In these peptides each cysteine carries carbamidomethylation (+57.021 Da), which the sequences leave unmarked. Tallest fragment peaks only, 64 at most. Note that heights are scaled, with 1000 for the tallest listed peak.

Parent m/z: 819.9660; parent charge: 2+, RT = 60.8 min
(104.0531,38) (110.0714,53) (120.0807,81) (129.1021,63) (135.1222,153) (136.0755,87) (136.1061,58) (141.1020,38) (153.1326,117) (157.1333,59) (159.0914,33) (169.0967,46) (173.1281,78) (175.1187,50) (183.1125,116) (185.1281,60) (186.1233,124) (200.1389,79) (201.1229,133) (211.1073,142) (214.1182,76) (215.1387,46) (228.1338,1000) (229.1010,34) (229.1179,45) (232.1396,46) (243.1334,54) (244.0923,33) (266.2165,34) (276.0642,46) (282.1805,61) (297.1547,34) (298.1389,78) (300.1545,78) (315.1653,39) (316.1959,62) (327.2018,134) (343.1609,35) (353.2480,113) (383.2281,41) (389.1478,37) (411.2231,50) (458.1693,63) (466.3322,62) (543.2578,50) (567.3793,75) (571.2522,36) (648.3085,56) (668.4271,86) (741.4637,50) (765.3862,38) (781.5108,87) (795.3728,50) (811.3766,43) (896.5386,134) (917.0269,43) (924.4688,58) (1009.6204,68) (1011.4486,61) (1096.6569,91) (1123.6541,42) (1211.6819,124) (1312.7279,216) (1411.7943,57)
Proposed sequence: INVTDSLDLTTLSIK[Label:13C(6)] (confidence 99%)
Modified residues: a heavy SILAC label on K15
Elemental formula: C65[13C]6H125N17O26
Mass error: -0.5 ppm
Share of listed intensity explained: 66%
Backbone bonds with an ion: 13 of 14
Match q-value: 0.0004
Order not shown by the fragments: I1-N2
Peak labels: {"153.1326": "y1", "266.2165": "y2", "353.2480": "y3", "466.3322": "y4", "567.3793": "y5", "668.4271": "y6", "781.5108": "y7", "896.5386": "y8", "1009.6204": "y9", "1096.6569": "y10", "1211.6819": "y11", "1312.7279": "y12", "1411.7943": "y13", "228.1338": "b2", "327.2018": "b3", "135.1222": "y1-H2O", "136.1061": "y1-NH3", "211.1073": "b2-NH3", "411.2231": "b4-NH3", "200.1389": "a2", "173.1281": "int(VT-CO)", "183.1125": "int(VT-H2O)", "186.1233": "int(NV-CO)", "201.1229": "int(VT)", "214.1182": "int(NV)", "215.1387": "int(LT)", "229.1179": "int(LD)", "297.1547": "int(NVT-H2O)", "315.1653": "int(NVT)"}

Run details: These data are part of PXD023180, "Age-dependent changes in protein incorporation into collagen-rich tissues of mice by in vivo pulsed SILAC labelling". The origin of the sample is Mus musculus. Sample conditions: treatment: pulsed SILAC heavy lysine diet. Digestion was done with trypsin. Note that fragmentation was by HCD.